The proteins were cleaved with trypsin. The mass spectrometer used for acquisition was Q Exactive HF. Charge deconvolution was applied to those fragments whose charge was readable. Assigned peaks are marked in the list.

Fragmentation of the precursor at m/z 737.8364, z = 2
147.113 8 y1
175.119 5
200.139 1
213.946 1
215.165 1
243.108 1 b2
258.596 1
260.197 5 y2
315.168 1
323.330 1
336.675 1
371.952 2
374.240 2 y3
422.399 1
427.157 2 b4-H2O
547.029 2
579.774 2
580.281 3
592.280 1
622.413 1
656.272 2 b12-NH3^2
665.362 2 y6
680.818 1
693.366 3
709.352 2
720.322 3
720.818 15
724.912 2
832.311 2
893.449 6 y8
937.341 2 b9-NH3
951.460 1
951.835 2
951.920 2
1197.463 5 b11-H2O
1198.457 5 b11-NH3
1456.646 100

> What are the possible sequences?
QNSDHNNGSFNLK - confident, 99%

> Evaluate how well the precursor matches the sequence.
The calculated m/z comes out at 737.8371, for an error of -1.0 ppm.

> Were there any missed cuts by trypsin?
None present.

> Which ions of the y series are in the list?
y1, y2, y3, y6 and y8.